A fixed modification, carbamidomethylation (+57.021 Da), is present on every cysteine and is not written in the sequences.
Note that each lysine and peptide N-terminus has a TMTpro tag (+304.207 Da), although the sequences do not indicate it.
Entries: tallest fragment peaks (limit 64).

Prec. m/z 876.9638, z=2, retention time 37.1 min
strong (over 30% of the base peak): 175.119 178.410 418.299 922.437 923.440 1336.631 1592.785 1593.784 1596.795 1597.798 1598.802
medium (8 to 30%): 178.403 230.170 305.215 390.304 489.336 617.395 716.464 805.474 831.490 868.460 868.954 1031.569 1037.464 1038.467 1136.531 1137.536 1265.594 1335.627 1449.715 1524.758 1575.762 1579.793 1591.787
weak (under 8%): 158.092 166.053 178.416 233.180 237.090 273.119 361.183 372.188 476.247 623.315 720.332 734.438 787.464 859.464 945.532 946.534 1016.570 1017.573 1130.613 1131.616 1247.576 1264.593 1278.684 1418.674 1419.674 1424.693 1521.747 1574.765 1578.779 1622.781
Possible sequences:
  LAQVDGGANFSVDR (0.99)
Mods: only the fixed ones; Explained intensity: 30%; Backbone bonds with an ion: 10 of 13; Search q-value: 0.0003; Protein match: Oxygen-dependent coproporphyrinogen-III oxidase, mitochondrial (CPOX, P36551); Residues: 167-180; Protein's organism: Homo sapiens; Cleavage: one end was not made by the enzyme; Order taken from the database: S11-D13
Annotation: 158.092 -> y1-NH3; 175.119 -> y1; 273.119 -> y2-NH3; 305.215 -> intact tag; 372.188 -> y3-NH3; 390.304 -> a1; 418.299 -> b1; 476.247 -> y4; 489.336 -> b2; 617.395 -> b3; 623.315 -> y5; 716.464 -> b4; 720.332 -> y6-NH3; 831.490 -> b5; 922.437 -> y9; 945.532 -> b7; 946.534 -> b7 isotope; 1016.570 -> b8; 1017.573 -> b8 isotope; 1037.464 -> y10; 1130.613 -> b9; 1136.531 -> y11; 1247.576 -> y12-NH3; 1264.593 -> y12; 1335.627 -> y13

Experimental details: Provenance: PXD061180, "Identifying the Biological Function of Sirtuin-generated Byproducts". organism=Homo sapiens. enzyme=trypsin. Measured on Orbitrap Fusion Lumos (HCD).